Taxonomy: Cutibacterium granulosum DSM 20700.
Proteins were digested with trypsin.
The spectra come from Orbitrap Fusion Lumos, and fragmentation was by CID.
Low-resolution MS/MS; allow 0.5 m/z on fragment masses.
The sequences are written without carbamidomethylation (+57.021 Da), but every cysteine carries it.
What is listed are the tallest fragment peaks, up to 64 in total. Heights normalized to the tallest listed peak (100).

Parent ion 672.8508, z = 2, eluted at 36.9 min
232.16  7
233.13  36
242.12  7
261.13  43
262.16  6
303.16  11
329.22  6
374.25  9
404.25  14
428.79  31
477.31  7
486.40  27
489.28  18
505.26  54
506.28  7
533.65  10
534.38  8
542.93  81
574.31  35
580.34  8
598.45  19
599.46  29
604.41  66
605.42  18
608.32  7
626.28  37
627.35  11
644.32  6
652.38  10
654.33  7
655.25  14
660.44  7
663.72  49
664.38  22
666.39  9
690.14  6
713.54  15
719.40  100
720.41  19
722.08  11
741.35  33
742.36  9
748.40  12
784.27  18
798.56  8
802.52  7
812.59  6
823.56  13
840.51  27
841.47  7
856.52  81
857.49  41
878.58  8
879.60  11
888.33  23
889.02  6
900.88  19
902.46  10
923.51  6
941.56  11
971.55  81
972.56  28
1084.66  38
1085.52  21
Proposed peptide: FLLDHDVTTAGR (confidence 0.99)
Mods: none | Chemical formula: C59H93N17O19 | Error: +2.7 ppm | Protein match: FHA domain-containing protein (H641_01256, U1F2U0) | Protein positions: 91-102 | Observed mass: 1343.687 Da
Annotated peaks:
232.16  7 y2
233.13  36 a2
242.12  7 none
261.13  43 b2
262.16  6 none
303.16  11 y3
329.22  6 none
374.25  9 b3
404.25  14 y4
428.79  31 y8^2
477.31  7 y9-H2O^2
486.40  27 y9^2
489.28  18 b4
505.26  54 y5
506.28  7 y5 13C
533.65  10 none
534.38  8 none
542.93  81 y10^2
574.31  35 none
580.34  8 none
598.45  19 a5
599.46  29 y11^2
604.41  66 y6
605.42  18 y6 13C
608.32  7 b5-H2O
626.28  37 b5
627.35  11 b5 13C
644.32  6 none
652.38  10 none
654.33  7 none
655.25  14 none
660.44  7 none
663.72  49 precursor-H2O^2
664.38  22 none
666.39  9 none
690.14  6 none
713.54  15 none
719.40  100 y7
720.41  19 y7 13C
722.08  11 none
741.35  33 b6
742.36  9 b6 13C
748.40  12 none
784.27  18 none
798.56  8 none
802.52  7 none
812.59  6 none
823.56  13 none
840.51  27 b7
841.47  7 b7 13C
856.52  81 y8
857.49  41 y8 13C
878.58  8 none
879.60  11 none
888.33  23 none
889.02  6 none
900.88  19 none
902.46  10 none
923.51  6 b8-H2O
941.56  11 b8
971.55  81 y9
972.56  28 y9 13C
1084.66  38 y10
1085.52  21 y10 13C